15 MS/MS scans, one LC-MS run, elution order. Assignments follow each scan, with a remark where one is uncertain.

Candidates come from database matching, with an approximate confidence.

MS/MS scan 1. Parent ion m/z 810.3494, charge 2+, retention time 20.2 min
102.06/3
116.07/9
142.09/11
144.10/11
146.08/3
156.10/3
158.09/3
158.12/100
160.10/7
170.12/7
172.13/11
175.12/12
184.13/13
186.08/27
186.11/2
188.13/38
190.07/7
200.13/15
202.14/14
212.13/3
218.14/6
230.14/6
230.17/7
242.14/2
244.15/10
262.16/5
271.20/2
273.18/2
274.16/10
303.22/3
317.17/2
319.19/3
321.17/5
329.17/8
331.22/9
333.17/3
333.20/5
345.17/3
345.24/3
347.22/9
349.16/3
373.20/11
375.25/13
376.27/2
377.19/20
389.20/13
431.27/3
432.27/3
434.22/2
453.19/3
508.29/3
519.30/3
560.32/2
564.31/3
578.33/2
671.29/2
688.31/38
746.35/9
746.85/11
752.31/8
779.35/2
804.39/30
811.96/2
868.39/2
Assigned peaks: 688.31 y6-CH4SO, 804.39 b6-CH4SO, 389.20 y3-CH4SO, 175.12 y1, 331.22 b1, 752.31 y6, 230.17 tag ion, 303.22 a1, 432.27 b2, 453.19 y3, 519.30 b3, 158.09 y1-NH3, 868.39 b6
First choice: (+229.16)-TTSSM(+15.99)DPSDM(+15.99)MR - weak or (+229.16)-TTSSM(+15.99)DPSDMM(+15.99)R - weak
Localization is not certain.
Precursor neutral mass: 1618.684 Da

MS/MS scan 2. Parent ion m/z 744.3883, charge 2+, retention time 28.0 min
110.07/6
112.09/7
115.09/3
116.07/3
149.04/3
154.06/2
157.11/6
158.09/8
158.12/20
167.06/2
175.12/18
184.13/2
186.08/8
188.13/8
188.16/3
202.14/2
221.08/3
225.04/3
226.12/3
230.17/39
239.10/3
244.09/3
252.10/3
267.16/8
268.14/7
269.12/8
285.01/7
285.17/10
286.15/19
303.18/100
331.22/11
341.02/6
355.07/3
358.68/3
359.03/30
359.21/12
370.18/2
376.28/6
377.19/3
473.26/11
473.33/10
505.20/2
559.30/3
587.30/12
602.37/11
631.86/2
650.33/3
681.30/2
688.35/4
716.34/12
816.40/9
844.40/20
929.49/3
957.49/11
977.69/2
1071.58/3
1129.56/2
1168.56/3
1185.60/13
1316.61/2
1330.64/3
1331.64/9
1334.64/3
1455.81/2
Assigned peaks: 303.18 y2, 230.17 tag ion, 844.40 b5, 286.15 y2-NH3, 175.12 y1, 1185.60 b8, 587.30 b3, 716.34 b4, 359.21 b1, 331.22 a1, 473.26 b2, 957.49 b6, 285.17 y2-H2O, 816.40 a5, 158.09 y1-NH3, 112.09 imm. R-NH3, 157.11 y1-H2O, 688.35 a4, 929.49 a6, 559.30 a3, 1168.56 b8-NH3, 244.09 internal NE, 1129.56 y9
First choice: (+229.16)-ENNEQLLDQR - very strong
Molecular formula: C58[13C]4H103N18[15N]O23
Precursor neutral mass: 1486.762 Da
Order not fixed by the main ion series: L7-D8

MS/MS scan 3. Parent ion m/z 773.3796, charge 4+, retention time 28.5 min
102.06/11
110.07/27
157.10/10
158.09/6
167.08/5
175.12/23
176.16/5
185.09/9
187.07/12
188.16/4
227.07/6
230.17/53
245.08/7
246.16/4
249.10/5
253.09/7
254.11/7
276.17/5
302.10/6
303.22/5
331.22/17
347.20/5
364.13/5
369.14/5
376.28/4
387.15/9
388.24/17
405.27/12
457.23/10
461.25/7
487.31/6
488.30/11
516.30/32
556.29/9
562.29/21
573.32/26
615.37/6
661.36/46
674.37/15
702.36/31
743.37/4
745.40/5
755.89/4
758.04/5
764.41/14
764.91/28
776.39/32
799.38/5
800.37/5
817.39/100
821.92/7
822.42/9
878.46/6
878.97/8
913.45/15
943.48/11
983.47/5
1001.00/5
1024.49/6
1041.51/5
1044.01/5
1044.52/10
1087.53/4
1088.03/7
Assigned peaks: none made
First choice: no peptide assigned
Precursor neutral mass: 3089.489 Da
Seems to contain ions of: (+229.16)-TGQGEDPSSDELDK(+229.16)EQHDVTNATR, charge 4, m/z 772.63; its peaks: 175.12 y1, 276.17 y2, 347.20 y3, 388.24 b2, 461.25 y4, 516.30 b3, 562.29 y5, 573.32 b4, 661.36 y6, 702.36 b5, 776.39 y7, 817.39 b6, 913.45 y8, 1041.51 y9

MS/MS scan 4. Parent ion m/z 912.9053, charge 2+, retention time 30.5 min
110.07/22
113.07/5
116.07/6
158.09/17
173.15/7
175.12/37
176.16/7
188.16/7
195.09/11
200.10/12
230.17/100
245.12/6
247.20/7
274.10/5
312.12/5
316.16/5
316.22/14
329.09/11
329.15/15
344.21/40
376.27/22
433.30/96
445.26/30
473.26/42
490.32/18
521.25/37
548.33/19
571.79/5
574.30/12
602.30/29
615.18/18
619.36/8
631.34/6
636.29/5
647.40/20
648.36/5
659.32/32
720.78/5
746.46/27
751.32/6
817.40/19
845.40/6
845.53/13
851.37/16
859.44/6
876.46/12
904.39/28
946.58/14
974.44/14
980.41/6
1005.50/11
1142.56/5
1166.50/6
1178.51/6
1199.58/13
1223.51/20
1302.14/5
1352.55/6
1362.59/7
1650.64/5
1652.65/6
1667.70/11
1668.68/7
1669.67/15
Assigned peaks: 230.17 tag ion, 473.26 b2, 344.21 b1, 175.12 y1, 521.25 y5, 659.32 b4, 445.26 a2, 602.30 b3, 904.39 prec-NH3 2+, 1223.51 y11, 817.40 a5, 158.09 y1-NH3, 851.37 y8, 316.22 a1, 974.44 b6, 574.30 a3, 245.12 y2-NH3, 1352.55 y12, 845.40 b5, 980.41 y9, 1166.50 y10, 316.16 y3-NH3, 274.10 internal SEG
First choice: (+229.16)-NEEGWENSEGMASR - very strong
Molecular formula: C71[13C]4H114N21[15N]O29S
Precursor neutral mass: 1823.796 Da
Order not fixed by the main ion series: N7-E9, G10-S13

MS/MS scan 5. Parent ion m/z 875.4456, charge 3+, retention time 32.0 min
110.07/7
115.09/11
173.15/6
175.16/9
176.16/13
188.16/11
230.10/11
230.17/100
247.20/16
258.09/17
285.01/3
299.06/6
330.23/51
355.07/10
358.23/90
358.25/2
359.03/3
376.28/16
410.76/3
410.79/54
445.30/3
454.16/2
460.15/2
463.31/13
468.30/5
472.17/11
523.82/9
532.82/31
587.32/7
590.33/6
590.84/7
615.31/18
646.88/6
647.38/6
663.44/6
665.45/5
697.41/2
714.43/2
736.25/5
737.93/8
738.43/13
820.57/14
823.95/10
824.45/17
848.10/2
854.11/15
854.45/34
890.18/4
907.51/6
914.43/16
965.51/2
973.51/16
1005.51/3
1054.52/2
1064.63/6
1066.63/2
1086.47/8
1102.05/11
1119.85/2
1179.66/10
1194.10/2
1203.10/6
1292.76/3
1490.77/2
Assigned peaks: 230.17 tag ion, 358.23 b1, 410.79 y3 2+, 330.23 a1, 854.45 prec-CH4SO 3+ isotope, 532.82 y5 2+, 615.31 b3, 258.09 internal PC(+57.02), 973.51 y14-CH4SO 2+, 376.28 y1, 914.43 b6, 854.11 prec-CH4SO 3+, 820.57 y3, 463.31 y2, 230.10 internal PC(+57.02)-CO, 472.17 internal PSDGD, 1179.66 y6, 523.82 y5-H2O 2+, 1086.47 b8, 590.84 y6 2+ isotope, 587.32 a3, 647.38 y7 2+ isotope, 1064.63 y5, 590.33 y6 2+, 646.88 y7 2+, 468.30 y4 2+, 1005.51 y14 2+, 445.30 y2-H2O, 1292.76 y7, 460.15 internal C(+57.02)PSD
First choice: (+229.16)-QPC(+57.02)PSDGDM(+15.99)VIDEDK(+229.16)SK(+229.16) - very strong
Molecular formula: C101[13C]12H185N24[15N]3O39S2
Precursor neutral mass: 2623.315 Da
Order not fixed by the main ion series: P2-C3, P4-D6, G7-D8, M9-V10

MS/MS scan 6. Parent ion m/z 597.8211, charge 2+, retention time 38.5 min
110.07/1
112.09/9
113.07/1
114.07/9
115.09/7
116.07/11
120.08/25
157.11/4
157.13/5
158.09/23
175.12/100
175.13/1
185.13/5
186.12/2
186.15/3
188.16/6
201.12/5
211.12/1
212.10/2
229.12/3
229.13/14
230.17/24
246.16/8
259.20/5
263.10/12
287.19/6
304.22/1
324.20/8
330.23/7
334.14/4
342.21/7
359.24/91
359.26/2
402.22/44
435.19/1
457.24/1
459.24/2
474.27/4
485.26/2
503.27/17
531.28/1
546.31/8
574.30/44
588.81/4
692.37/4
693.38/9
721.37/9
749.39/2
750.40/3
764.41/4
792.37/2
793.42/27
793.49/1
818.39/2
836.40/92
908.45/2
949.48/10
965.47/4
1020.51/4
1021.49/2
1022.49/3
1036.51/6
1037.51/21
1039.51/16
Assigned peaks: 175.12 y1, 836.40 b6, 359.24 y3, 402.22 b2, 574.30 b4, 793.42 y7, 120.08 imm. F, 230.17 tag ion, 158.09 y1-NH3, 503.27 b3, 229.13 y2-NH3, 263.10 internal FD, 949.48 b7, 721.37 b5, 693.38 a5, 112.09 imm. R-NH3, 546.31 a4, 246.16 y2, 342.21 y3-NH3, 287.19 b1, 157.13 internal LA-CO, 185.13 internal LA, 259.20 a1, 201.12 internal DL-CO, 588.81 prec-H2O 2+, 157.11 y1-H2O, 474.27 y4, 334.14 internal AFD, 692.37 y6, 229.12 internal DL, 908.45 y8, 485.26 b3-H2O, 818.39 b6-H2O, 435.19 internal DTAF, 457.24 y4-NH3
First choice: (+229.16)-GDTAFDLAR - very strong
Molecular formula: C49[13C]4H84N13[15N]O17
Precursor neutral mass: 1193.628 Da
Order not fixed by the main ion series: none

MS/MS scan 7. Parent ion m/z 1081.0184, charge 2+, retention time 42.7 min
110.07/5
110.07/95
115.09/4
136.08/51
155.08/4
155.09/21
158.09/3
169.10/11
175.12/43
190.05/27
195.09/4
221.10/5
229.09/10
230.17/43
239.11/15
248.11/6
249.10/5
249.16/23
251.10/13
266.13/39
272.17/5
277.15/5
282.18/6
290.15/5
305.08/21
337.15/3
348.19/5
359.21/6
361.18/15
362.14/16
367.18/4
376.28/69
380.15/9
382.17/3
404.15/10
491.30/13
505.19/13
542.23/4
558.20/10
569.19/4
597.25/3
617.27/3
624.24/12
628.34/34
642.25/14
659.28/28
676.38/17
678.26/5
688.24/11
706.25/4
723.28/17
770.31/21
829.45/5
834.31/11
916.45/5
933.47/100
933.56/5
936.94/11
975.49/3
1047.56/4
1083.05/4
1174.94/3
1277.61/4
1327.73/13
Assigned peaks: 933.47 y6, 110.07 imm. H, 376.28 y1, 136.08 imm. Y, 230.17 tag ion, 266.13 internal HQ, 190.05 b1, 305.08 b2, 770.31 b6-CH4SO, 676.38 y4, 362.14 internal DYT-H2O, 239.11 internal TH, 642.25 b5-CH4SO, 491.30 y2, 1327.73 y10, 505.19 b4-CH4SO, 169.10 internal PA, 688.24 b5-H2O, 834.31 b6, 558.20 internal PC(+57.02)GQD, 404.15 b3-CH4SO, 380.15 internal DYT, 282.18 internal PAL, 678.26 a5, 221.10 internal TH-H2O, 916.45 y6-NH3, 367.18 internal THQ, 569.19 b4, 706.25 b5
First choice: (+42.01)-M(+15.99)DYTHQPALIPC(+57.02)GQDK(+229.16) - very strong
Molecular formula: C90[13C]4H146N23[15N]O30S2
Precursor neutral mass: 2160.022 Da
Order not fixed by the main ion series: Y3-T4, P7-I10, P11-C12, G13-Q14

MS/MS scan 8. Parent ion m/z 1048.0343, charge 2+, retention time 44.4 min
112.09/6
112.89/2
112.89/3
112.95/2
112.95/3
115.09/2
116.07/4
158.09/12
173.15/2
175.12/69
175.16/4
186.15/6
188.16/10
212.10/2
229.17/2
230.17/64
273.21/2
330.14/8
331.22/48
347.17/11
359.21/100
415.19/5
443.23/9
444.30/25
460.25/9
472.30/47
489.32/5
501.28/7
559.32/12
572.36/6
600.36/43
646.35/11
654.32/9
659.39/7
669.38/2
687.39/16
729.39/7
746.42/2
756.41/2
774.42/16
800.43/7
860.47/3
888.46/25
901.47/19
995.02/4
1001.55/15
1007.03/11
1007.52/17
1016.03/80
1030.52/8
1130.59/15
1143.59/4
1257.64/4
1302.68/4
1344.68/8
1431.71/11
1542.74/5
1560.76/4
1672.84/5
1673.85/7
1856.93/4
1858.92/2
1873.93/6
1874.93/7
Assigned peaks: 359.21 b1, 1016.03 prec-CH4SO 2+, 175.12 y1, 230.17 tag ion, 331.22 a1, 472.30 b2, 600.36 b3, 444.30 a2, 888.46 b6, 901.47 y9-CH4SO, 774.42 b5, 687.39 b4, 1001.55 b7, 1130.59 b8, 158.09 y1-NH3, 559.32 y5, 1431.71 b11-H2O, 646.35 y6, 347.17 y3, 460.25 y4, 443.23 y4-NH3, 1030.52 y10-CH4SO, 1344.68 y13-CH4SO, 330.14 y3-NH3, 800.43 y8-CH4SO, 729.39 y7-CH4SO, 659.39 a4, 572.36 a3, 112.09 imm. R-NH3, 1257.64 y12-CH4SO, 1302.68 b10, 860.47 a6, 756.41 b5-H2O, 669.38 b4-H2O, 746.42 a5
First choice: (+229.16)-EIQSSNLETAM(+15.99)SVIGDR - very strong
Molecular formula: C83[13C]4H148N23[15N]O33S
Precursor neutral mass: 2094.054 Da
Order not fixed by the main ion series: T9-A10, G15-D16

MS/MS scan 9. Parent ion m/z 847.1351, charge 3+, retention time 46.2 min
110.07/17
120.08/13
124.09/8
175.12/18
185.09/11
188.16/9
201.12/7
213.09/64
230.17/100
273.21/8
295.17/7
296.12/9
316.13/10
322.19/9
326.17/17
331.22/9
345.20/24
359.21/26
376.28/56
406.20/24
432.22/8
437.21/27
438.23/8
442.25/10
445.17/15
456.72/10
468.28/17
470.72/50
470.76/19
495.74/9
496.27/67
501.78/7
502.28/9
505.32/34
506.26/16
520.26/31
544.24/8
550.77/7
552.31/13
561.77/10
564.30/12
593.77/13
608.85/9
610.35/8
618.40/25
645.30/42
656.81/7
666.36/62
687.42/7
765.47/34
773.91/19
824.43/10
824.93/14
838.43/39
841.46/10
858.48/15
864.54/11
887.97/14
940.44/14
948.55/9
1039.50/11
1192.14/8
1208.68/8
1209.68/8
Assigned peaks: 230.17 tag ion, 666.36 b8 2+, 376.28 y1, 645.30 b4, 838.43 b11 2+, 505.32 y2, 765.47 y4, 618.40 y3, 345.20 b1, 773.91 b10 2+, 887.97 b12 2+, 120.08 imm. F, 552.31 b6 2+, 864.54 y5, 841.46 prec-NH3 3+, 608.85 b7 2+, 502.28 a3, 1209.68 y8 isotope, 1208.68 y8, 687.42 internal DK(+229.16)TL, 501.78 b5 2+
First choice: (+229.16)-DNADK(+229.16)TLDTNEVFLEK(+229.16) - very strong
Molecular formula: C103[13C]12H186N23[15N]3O37
Precursor neutral mass: 2538.383 Da
Order not fixed by the main ion series: N2-D4, T9-N10

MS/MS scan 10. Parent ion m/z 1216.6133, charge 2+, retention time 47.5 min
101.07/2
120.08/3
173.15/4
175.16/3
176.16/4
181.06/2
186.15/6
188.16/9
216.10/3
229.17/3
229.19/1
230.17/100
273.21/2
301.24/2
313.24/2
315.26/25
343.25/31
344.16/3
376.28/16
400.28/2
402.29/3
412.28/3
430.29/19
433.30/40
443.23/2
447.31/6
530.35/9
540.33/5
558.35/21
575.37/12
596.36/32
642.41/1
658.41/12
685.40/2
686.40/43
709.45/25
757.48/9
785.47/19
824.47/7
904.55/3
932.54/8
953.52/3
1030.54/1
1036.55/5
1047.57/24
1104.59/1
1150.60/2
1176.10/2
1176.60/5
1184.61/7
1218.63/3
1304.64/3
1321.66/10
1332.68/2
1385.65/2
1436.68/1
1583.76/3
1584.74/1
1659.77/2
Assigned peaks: 230.17 tag ion, 686.40 b4, 433.30 y2, 596.36 y3, 343.25 b1, 315.26 a1, 709.45 y4, 1047.57 b7, 558.35 b3, 430.29 b2, 785.47 b5, 376.28 y1, 658.41 a4, 1321.66 y10-CH4SO, 757.48 a5, 530.35 a3, 932.54 b6, 824.47 y5, 1184.61 prec-CH4SO 2+, 540.33 b3-H2O, 1036.55 y7-CH4SO, 344.16 internal SQQ, 402.29 a2, 216.10 internal SQ, 953.52 y6, 412.28 b2-H2O, 904.55 a6, 120.08 imm. F, 1218.63 b9, 1583.76 y12-CH4SO, 101.07 imm. Q, 1150.60 y8-CH4SO, 1332.68 b10, 443.23 internal SQQV, 1385.65 y10, 1030.54 b7-NH3, 1436.68 y11-CH4SO, 1104.59 b8
First choice: (+229.16)-ISQQVFDGNNM(+15.99)EDIYGK(+229.16) - very strong
Molecular formula: C100[13C]8H168N24[15N]2O35S
Precursor neutral mass: 2431.212 Da
Order not fixed by the main ion series: none

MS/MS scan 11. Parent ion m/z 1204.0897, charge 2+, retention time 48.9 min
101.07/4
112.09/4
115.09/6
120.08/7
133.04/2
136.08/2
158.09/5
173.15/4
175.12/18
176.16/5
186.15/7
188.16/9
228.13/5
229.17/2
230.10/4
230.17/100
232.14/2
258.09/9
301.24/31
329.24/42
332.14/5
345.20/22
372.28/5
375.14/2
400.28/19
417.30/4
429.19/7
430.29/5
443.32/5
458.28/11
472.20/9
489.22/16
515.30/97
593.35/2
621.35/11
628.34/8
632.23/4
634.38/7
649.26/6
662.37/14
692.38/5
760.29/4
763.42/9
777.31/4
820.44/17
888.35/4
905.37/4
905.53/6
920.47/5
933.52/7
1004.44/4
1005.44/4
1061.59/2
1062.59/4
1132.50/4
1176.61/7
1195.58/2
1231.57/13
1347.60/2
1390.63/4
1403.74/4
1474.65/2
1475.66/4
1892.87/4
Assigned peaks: 230.17 tag ion, 515.30 b3, 329.24 b1, 301.24 a1, 400.28 b2, 175.12 y1, 820.44 b6, 489.22 y4, 662.37 b4, 1231.57 y10, 258.09 internal C(+57.02)P, 763.42 b5, 472.20 y4-NH3, 120.08 imm. F, 1176.61 b9, 634.38 a4, 933.52 b7, 649.26 y5, 905.53 a7, 158.09 y1-NH3, 372.28 a2, 228.13 internal VQ, 1005.44 y8 isotope, 632.23 y5-NH3, 1892.87 y16, 112.09 imm. R-NH3, 1132.50 y9, 777.31 y6, 230.10 internal C(+57.02)P-CO, 1403.74 b11, 905.37 y7, 760.29 y6-NH3, 1004.44 y8, 888.35 y7-NH3, 101.07 imm. Q, 133.04 imm. C(cam), 375.14 y3-NH3, 232.14 y2, 1474.65 y12, 1195.58 prec-NH3 2+, 1061.59 b8
First choice: (+229.16)-VADFTGIQDVQVQQC(+57.02)PC(+57.02)GR - very strong
Molecular formula: C98[13C]4H164N29[15N]O33S2
Precursor neutral mass: 2406.165 Da
Order not fixed by the main ion series: P16-C17

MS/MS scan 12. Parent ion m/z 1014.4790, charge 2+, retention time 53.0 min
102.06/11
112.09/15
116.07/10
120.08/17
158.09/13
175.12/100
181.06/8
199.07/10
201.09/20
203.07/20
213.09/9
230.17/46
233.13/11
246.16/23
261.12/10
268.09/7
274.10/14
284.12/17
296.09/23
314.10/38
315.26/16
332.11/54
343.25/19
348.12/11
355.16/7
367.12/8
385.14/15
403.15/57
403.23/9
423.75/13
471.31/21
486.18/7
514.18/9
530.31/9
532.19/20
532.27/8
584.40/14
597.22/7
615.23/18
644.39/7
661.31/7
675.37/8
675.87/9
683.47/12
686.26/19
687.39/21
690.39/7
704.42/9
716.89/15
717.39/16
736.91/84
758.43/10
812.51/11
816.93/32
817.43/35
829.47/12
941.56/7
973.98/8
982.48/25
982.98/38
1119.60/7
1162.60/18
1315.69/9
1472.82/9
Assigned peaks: 175.12 y1, 120.08 imm. F, 112.09 imm. R-NH3, 158.09 y1-NH3, 102.06 a1, 530.31 y4-H2O, 213.09 b2-H2O, 690.39 y6, 1119.60 y10-NH3
First choice: (+42.01)-STGSDAEMAIFGEAAPYLR - very weak
Precursor neutral mass: 2026.943 Da

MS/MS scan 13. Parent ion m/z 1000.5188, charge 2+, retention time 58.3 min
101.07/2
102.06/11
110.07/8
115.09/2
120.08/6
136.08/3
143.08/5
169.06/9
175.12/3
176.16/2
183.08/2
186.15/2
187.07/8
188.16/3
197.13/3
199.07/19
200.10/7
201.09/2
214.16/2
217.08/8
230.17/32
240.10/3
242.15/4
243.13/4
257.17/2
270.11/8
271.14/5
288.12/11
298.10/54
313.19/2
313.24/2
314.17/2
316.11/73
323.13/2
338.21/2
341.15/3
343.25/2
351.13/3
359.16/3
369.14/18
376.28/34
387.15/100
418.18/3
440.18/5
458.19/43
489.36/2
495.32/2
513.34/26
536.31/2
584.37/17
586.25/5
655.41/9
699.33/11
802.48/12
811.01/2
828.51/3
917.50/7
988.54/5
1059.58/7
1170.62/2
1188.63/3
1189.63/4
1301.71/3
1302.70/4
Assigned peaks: 387.15 b4, 316.11 b3, 298.10 b3-H2O, 458.19 b5, 376.28 y1, 230.17 tag ion, 513.34 y2, 199.07 internal SE-H2O, 369.14 b4-H2O, 584.37 y3, 802.48 y5, 288.12 a3, 102.06 imm. E, 699.33 b7, 655.41 y4, 169.06 b2-H2O, 110.07 imm. H, 187.07 b2, 217.08 internal SE, 200.10 internal AQ, 917.50 y6, 1059.58 y8, 120.08 imm. F, 988.54 y7, 143.08 internal AA, 440.18 b5-H2O, 271.14 internal AAQ, 586.25 b6, 242.15 internal QL, 1189.63 y9 isotope, 243.13 internal LE, 1302.70 y10 isotope, 359.16 a4, 1301.71 y10, 1188.63 y9, 201.09 internal EA, 101.07 imm. Q, 183.08 internal EA-H2O, 1170.62 y9-H2O, 313.19 internal AQL, 314.17 internal LEA, 115.09 internal AA-CO, 495.32 y2-H2O, 214.16 internal QL-CO
First choice: (+42.01)-GSEAAQLLEAADFAAHK(+229.16) - very strong
Molecular formula: C85[13C]4H139N22[15N]O29
Precursor neutral mass: 1999.023 Da
Order not fixed by the main ion series: G1-S2

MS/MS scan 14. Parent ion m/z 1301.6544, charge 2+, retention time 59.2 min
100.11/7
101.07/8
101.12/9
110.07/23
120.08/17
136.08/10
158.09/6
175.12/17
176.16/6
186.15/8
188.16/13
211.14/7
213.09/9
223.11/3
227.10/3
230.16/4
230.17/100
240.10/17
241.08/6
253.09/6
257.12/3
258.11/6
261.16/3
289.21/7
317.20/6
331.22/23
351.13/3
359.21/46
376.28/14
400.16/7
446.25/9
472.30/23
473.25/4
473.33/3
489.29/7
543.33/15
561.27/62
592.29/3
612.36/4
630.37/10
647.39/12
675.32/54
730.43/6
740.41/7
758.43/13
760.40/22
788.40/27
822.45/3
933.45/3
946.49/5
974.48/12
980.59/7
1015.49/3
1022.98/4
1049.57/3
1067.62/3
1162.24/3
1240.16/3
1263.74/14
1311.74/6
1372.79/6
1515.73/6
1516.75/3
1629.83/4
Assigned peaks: 230.17 tag ion, 561.27 b3, 675.32 b4, 359.21 b1, 788.40 b5, 331.22 a1, 760.40 a5, 120.08 imm. F, 175.12 y1, 974.48 b6, 136.08 imm. Y, 446.25 b2, 101.07 imm. Q, 158.09 y1-NH3, 1049.57 y9, 822.45 y7
First choice: (+229.16)-ESDNIWISYSENIATLQFSR - very strong
Molecular formula: C113[13C]4H177N28[15N]O38
Precursor neutral mass: 2601.294 Da
Order not fixed by the main ion series: I7-E11, N12-I13, A14-S19

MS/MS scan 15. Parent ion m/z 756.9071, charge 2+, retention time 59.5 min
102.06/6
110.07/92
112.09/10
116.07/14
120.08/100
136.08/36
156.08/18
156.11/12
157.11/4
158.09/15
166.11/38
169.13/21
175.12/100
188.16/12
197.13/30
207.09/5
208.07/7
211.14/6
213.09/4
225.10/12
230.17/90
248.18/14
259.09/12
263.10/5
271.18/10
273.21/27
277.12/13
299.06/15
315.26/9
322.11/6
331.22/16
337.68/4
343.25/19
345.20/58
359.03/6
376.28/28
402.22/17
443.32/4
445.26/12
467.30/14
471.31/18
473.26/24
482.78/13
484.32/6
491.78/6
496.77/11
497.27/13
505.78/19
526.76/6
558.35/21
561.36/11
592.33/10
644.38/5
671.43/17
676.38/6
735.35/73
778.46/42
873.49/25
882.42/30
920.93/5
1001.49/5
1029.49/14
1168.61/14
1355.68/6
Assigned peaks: 120.08 imm. F, 175.12 y1, 230.17 tag ion, 735.35 b5, 345.20 b1, 778.46 y6, 882.42 b6, 473.26 b3, 402.22 b2, 158.09 y1-NH3, 1168.61 y10, 467.30 y4-NH3, 1029.49 b7, 445.26 a3, 271.18 y2-NH3, 112.09 imm. R-NH3, 484.32 y4, 1001.49 a7, 157.11 y1-H2O
First choice: (+229.16)-DGAFDFFPVLR - very strong
Molecular formula: C70[13C]4H106N15[15N]O18
Precursor neutral mass: 1511.800 Da
Order not fixed by the main ion series: F4-D5, P8-L10

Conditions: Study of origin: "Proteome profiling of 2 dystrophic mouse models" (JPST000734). This one is from Mus musculus. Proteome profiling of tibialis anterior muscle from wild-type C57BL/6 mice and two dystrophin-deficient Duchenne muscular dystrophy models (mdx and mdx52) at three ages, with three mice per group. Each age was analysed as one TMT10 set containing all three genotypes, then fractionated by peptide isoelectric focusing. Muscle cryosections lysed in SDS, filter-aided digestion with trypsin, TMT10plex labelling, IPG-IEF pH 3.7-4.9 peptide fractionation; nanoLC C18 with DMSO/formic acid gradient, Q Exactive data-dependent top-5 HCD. Conditions of this sample: strain: C57BL/6 background; material: tibialis anterior muscle; health: mixed: healthy and Duchenne muscular dystrophy models; multiplexed genotypes: wild type, mdx, mdx52 (3 mice each); fraction: IEF fraction 21. Digestion: trypsin. The peptide ions were fragmented by HCD; the mass spectrometer was Q Exactive.